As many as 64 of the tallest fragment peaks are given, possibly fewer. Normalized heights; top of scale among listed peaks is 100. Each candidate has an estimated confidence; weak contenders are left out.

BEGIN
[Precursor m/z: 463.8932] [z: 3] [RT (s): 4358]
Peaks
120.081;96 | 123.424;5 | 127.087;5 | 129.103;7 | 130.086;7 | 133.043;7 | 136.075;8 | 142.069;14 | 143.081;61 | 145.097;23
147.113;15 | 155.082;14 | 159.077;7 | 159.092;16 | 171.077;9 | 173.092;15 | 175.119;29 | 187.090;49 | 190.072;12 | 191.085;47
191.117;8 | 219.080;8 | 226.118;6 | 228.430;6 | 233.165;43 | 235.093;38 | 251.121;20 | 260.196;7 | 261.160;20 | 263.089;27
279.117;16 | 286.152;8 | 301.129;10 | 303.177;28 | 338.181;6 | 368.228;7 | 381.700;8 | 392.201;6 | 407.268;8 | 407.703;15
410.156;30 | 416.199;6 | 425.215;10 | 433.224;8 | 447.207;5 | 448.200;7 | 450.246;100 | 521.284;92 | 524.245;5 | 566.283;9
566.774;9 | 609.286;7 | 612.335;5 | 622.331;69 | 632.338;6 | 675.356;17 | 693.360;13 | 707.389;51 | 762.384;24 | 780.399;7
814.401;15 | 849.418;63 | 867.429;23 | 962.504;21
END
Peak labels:
175.12: y1 +R
303.18: y2 +Q
450.25: y3 +F
521.28: y4 +A
622.33: y5 +T
780.40: y7 +SA
867.43: y8 +S
263.09: b2 +MM
410.16: b3 +F
286.15: y2-NH3
433.22: y3-NH3
675.36: y6-H2O
338.18: y6-H2O^2
762.38: y7-H2O
381.70: y7-H2O^2
849.42: y8-H2O
425.22: y8-H2O^2
962.50: y9-H2O
235.09: a2
145.10: int AT-CO
155.08: int AT-H2O
159.08: int SA
173.09: int AT
233.17: int FL-CO
251.12: int MF-CO
261.16: int FL
279.12: int MF
392.20: int MFL
120.08: imm. F
Proposed peptide: MMFLSSATAFQR
Probability: 99%
Formula: C61H96N16O17S2
Monoisotopic mass: 1388.6581 Da
Mass error: -0.2 ppm
Backbone bonds with an ion: 9 of 11
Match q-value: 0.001
Organism: Rattus norvegicus
Measured neutral mass: 1388.658 Da

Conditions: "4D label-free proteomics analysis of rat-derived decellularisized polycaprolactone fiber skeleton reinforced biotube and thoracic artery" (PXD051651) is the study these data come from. The biological material was derived from Rattus norvegicus. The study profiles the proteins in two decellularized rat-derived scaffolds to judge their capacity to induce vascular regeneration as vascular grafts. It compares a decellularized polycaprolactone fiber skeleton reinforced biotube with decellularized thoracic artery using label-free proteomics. Experimental condition: material: decellularized polycaprolactone fiber reinforced biotube. Proteolysis: trypsin. Recorded with HCD fragmentation (instrument: Orbitrap Fusion).